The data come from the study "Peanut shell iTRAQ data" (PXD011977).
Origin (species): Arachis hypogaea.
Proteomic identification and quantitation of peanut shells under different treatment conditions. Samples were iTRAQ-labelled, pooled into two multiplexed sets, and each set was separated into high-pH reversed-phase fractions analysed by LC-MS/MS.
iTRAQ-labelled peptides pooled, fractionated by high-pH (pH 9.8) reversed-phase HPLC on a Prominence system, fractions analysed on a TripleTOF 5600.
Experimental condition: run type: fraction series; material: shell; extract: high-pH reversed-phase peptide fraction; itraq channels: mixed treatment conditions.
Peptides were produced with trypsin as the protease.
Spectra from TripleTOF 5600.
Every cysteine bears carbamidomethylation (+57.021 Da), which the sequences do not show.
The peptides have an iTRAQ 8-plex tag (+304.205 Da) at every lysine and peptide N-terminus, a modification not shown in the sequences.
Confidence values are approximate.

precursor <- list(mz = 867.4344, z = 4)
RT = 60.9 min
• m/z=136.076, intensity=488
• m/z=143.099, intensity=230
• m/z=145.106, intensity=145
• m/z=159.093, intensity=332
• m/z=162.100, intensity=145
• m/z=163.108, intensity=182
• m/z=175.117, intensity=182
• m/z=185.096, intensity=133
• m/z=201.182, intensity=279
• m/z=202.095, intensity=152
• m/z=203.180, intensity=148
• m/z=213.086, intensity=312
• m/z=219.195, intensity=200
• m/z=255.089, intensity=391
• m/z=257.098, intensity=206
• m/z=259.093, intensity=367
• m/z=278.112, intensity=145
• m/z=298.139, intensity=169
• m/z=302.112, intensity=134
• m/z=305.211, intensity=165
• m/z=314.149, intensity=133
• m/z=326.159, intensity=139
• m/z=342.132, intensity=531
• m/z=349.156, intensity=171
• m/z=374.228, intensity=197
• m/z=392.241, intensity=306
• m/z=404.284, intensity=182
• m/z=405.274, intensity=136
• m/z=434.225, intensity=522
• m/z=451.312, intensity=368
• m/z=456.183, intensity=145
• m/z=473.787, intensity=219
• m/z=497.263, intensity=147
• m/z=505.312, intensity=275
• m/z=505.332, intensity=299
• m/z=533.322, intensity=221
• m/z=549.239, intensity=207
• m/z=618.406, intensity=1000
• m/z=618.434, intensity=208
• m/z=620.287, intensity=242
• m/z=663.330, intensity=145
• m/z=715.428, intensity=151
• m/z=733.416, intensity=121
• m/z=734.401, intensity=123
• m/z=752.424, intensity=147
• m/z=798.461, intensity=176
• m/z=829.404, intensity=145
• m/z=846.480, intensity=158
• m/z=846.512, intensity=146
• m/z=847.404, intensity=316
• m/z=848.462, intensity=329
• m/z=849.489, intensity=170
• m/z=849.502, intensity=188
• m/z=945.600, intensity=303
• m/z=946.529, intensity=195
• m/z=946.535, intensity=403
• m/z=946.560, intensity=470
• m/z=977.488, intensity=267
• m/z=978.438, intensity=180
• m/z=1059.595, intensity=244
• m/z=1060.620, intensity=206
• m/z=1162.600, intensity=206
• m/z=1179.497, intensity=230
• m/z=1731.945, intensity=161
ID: SLLPMVNPDEIVFGGWDISNMNLADAMGR
Chance of being right: 90%
Elemental formula: C145[13C]7H240N39[15N]O46S3 | Calculated monoisotopic mass: 3465.7038 Da | Bonds covered: 12 of 28 | Protein match: inositol-3-phosphate synthase (Ahy_A03g011898, A0A444ZX63) | Organism: Arachis hypogaea
Explained peaks: 175.117 y1+, 434.225 y4+, 549.239 y5+, 620.287 y6+, 847.404 y8+, 978.438 y9+, 1179.497 y11+, 392.241 b1+, 505.332 b2+, 618.406 b3+, 846.512 b5+, 1059.595 b7+, 829.404 y8-H2O+, 159.093 imm. W, 305.211 whole tag